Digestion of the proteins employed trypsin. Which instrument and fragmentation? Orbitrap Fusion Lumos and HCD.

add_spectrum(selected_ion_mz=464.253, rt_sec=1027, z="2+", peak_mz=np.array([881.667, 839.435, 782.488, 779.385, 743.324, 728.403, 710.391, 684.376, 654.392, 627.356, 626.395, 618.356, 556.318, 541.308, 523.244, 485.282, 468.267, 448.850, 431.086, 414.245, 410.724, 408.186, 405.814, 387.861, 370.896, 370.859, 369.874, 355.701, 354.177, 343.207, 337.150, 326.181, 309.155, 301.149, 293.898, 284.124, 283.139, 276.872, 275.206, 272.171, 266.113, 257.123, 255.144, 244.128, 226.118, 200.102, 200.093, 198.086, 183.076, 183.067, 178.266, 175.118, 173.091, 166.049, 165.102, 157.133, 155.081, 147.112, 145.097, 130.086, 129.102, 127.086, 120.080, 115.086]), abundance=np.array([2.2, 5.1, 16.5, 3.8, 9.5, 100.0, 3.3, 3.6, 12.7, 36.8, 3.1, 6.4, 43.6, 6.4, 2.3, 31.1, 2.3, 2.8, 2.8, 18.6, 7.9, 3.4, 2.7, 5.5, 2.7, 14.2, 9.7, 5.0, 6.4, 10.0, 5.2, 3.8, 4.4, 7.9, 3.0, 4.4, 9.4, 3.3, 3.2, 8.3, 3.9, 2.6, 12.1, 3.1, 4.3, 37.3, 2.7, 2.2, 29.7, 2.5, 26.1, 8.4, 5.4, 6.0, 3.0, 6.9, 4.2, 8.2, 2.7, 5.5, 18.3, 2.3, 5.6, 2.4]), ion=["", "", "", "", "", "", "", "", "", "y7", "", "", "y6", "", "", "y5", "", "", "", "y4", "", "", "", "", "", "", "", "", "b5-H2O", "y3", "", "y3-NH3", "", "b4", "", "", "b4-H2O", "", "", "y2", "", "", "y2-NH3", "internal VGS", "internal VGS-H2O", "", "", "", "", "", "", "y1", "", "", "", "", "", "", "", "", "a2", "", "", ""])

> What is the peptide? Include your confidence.
1. GVGSAAAAAPR	high

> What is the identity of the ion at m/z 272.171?
For m/z 272.171, the assignment is y2: the last 2 residues (PR), charge 1+.

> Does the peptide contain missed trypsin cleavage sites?
There are none.

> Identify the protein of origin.
Dishevelled binding antagonist of beta catenin 1 (DACT1, A0A8I5QZ70, Papio anubis), residues 238 to 248.